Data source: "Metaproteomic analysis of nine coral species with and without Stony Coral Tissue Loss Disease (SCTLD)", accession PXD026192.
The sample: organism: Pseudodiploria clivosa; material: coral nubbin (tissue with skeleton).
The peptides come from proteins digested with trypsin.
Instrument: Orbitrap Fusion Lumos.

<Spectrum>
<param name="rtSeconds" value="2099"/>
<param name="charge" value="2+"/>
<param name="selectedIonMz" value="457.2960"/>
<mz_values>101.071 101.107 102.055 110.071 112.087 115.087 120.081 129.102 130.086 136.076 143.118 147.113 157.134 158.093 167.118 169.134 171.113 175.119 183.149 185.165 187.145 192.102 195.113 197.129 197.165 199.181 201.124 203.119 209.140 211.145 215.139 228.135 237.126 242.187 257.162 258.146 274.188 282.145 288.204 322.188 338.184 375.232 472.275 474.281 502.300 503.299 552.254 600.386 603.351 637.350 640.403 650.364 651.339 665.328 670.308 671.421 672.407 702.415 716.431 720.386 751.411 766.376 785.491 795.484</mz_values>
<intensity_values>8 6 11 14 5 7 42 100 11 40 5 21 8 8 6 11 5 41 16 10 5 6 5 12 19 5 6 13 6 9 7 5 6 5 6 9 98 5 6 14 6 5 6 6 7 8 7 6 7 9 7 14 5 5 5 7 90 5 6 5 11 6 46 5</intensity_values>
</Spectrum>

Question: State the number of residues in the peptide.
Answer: 8 residues long.

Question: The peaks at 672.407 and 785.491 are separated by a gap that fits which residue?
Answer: The two peaks differ by 113.084; this matches leucine or isoleucine (L/I), residue mass 113.084.

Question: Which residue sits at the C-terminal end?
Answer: Arginine, i.e. R.

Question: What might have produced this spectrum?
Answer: KIGLIN[Deamidated]VR
Reliability: 99%

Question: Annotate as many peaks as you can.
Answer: {"a1": 101.107, "imm R-17": 112.087, "y1-17": 158.093, "y1": 175.119, "b2": 242.187, "y2-17": 257.162, "y2": 274.188, "y4": 502.300, "b6": 640.403, "y6": 672.407, "y7": 785.491}

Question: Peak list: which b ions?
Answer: b2 and b6.